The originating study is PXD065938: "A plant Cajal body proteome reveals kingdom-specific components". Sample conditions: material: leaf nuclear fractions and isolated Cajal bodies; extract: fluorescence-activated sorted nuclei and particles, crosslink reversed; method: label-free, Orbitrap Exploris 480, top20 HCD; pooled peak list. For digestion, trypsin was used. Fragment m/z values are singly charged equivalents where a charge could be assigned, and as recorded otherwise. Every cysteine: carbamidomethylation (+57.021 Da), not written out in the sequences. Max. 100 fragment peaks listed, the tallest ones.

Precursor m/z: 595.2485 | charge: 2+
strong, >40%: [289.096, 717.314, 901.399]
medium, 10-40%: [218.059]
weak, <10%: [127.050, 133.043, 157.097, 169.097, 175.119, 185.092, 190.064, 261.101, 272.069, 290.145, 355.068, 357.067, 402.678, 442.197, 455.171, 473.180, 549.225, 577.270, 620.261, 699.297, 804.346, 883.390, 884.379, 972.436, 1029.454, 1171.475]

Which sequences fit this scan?
  CGAPSPAGSDDR (99%)

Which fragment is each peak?
* 175.119 = y1 +R
* 290.145 = y2 +D
* 549.225 = y5 +GSD
* 620.261 = y6 +A
* 717.314 = y7 +P
* 804.346 = y8 +S
* 402.678 = y8++
* 901.399 = y9 +P
* 972.436 = y10 +A
* 1029.454 = y11 +G
* 218.059 = b2 +CG
* 289.096 = b3 +A
* 473.180 = b5 +PS
* 699.297 = y7-H2O
* 883.390 = y9-H2O
* 884.379 = y9-NH3
* 442.197 = y9-H2O++
* 455.171 = b5-H2O
* 133.043 = a1
* 190.064 = a2
* 261.101 = a3
* 157.097 = int(PS-CO)
* 169.097 = int(AP)
* 185.092 = int(PS)

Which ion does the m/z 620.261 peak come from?
m/z: 620.261 | Ion: y6 | Description: the last 6 residues (AGSDDR), charge 1+

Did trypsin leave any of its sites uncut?
No missed sites.